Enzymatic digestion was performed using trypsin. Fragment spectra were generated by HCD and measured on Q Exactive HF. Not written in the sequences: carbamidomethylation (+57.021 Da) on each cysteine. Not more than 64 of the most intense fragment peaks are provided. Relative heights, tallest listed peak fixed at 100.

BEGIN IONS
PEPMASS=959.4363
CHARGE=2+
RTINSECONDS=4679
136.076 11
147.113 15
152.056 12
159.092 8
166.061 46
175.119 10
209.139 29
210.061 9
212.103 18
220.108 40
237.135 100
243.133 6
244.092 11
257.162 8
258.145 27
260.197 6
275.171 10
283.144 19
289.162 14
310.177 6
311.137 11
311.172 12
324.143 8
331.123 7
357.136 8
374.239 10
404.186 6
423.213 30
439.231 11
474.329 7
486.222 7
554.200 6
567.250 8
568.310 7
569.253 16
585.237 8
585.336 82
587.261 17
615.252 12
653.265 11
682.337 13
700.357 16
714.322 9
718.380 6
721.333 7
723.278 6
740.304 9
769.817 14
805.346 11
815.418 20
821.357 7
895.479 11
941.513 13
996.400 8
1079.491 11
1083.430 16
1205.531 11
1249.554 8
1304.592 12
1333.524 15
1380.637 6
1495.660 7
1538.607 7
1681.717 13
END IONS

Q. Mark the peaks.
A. y1 147.113; y2 275.171; y3 374.239; y5 585.336; y6 700.357; y9 1079.491; y12 1380.637; y13 1495.660; y14 1681.717; b2 237.135; b3 423.213; b5 653.265; b6 740.304; b11 1333.524; y2-H2O 257.162; y2-NH3 258.145; y5-NH3 568.310; b7-H2O 821.357; a2 209.139; int(PN) 212.103; int(PNV) 311.172; int(HW) 324.143; int(PNVQ) 439.231; int(HWDD) 554.200; immonium Y 136.076; immonium W 159.092

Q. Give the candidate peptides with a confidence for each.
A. VHWDDSVTYDDPNVQK
Reliability: 99%
Likely co-fragmented peptide: YFAPGSDVSDAQDYDGGR/2 at m/z 960.41, with y1 175.119; y3 289.162; b2 311.137; y4 404.186; y5 567.250; y9 996.400; y10 1083.430